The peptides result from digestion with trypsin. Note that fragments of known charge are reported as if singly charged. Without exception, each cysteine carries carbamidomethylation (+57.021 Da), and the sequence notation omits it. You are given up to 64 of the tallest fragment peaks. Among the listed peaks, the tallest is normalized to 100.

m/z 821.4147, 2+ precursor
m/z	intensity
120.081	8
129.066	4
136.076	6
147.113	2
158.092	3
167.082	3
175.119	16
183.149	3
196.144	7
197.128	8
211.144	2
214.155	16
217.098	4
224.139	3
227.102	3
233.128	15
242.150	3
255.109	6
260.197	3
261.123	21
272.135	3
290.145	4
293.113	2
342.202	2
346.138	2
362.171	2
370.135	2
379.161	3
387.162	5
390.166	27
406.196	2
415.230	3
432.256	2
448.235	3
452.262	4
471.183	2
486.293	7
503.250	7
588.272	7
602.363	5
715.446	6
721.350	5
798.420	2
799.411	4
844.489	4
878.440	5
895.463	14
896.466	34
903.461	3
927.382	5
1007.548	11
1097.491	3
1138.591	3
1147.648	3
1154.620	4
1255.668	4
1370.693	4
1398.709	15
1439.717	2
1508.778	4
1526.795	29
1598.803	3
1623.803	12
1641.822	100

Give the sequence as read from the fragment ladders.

The precursor, m/z 821.4147 with charge state 2+, has neutral mass 1640.815 Da.

y ladder (C-terminus first), start = water + proton (19.018):
y1 175.119: +156.101 = R
y? 432.256: +257.137 = a gap, perhaps E + K, or R + T
y? 602.363: +170.107 = a gap, perhaps A + V, or G + L/I
y? 715.446: +113.083 = L/I
y? 844.489: +129.043 = E
y? 1007.548: +163.059 = Y
y? 1154.620: +147.072 = F
y? 1255.668: +101.048 = T
y? 1370.693: +115.025 = D
y? 1526.795: +156.102 = R
From the last y ion to the intact peptide (MH+): 115.03 = D

Reading the b ions from the N-terminus, with a proton (1.007) as the start:
b2 272.135: +271.128 = a gap, perhaps D + R
b3 387.162: +115.027 = D
b? 927.382: +540.220 = an unread stretch
b? 1097.491: +170.109 = a gap, perhaps A + V, or G + L/I

Given the precursor mass, the b ion at 1097.491 and the y ion at 602.363 break bonds that are 57.02 apart: G
Given the precursor mass, the b ion at 1097.491 and the y ion at 432.256 break bonds that are 113.08 apart: L/I

Reading, N- to C-terminus: DRDTFYELGL[257.137 Da]R (unresolved stretches are given as masses). Mass does not tell L from I, so L stands for either.

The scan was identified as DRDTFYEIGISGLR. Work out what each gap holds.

257.137: SGL, 257.138 by calculation
Its calculated mass is 1640.816 Da, and the precursor gives 1640.815.

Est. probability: 0.99
Fragment matches: p = 1641.822, y(13) = 1526.795, y(1) = 175.119, y(9) = 1007.548, imm(F) = 120.081, b(2)-17 = 255.109, y(7) = 715.446, imm(Y) = 136.076, b(7) = 927.382, b(3) = 387.162, y(6) = 602.363, y(11) = 1255.668, y(13)-18 = 1508.778, y(8) = 844.489, y(12) = 1370.693, y(10) = 1154.620, b(2) = 272.135, b(9) = 1097.491, y(1)-17 = 158.092, y(4)-17 = 415.230, b(3)-17 = 370.135, y(4) = 432.256, YEI internal = 406.196, b(4)-17 = 471.183